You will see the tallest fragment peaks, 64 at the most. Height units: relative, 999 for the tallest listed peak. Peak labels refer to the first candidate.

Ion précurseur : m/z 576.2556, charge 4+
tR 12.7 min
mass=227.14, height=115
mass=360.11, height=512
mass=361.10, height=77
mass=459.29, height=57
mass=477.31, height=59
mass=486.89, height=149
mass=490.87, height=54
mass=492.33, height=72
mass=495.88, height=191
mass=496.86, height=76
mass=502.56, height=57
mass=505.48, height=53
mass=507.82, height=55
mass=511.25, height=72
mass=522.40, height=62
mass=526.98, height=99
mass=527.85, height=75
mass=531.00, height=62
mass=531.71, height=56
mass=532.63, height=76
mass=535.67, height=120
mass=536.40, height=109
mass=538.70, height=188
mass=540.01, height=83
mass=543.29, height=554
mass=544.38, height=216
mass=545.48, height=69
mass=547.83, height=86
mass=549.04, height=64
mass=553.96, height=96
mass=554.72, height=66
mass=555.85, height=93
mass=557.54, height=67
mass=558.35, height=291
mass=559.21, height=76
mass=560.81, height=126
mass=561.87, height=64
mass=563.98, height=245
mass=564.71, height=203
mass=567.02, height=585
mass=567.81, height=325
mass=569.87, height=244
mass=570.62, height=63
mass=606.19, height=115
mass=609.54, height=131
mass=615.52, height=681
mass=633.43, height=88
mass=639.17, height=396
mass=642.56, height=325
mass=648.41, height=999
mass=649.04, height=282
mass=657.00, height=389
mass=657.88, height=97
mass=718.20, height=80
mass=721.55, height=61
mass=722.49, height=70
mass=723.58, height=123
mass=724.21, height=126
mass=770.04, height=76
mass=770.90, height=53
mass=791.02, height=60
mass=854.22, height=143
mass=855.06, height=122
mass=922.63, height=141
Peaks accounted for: 360.11 is y3, 459.29 is y4, 724.21 is y6, 495.88 is y8^2, 505.48 is b9^2, 657.00 is b12^2, 721.55 is b13^2, 922.63 is b16^2, 615.52 is b16^3, 569.87 is b15^3 or y15^3, 854.22 is b15^2 or y15^2, 361.10 is y3 13C
Sequences that fit:
1. HSNQKPSETSTDEHQHVPED (99%)
Modifications: none; Share of listed intensity explained: 25%; Bond coverage: 6 of 19; Neutral mass: 2300.993 Da; Termini: one end was not made by the enzyme

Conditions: Sample conditions: run type: standard; material: synthetic tryptic peptide pool. Fragment spectra were generated by CID and measured on Orbitrap Fusion ETD. Fragments were measured at unit resolution, so match them within 0.5 m/z. These are synthetic peptides, not a digest.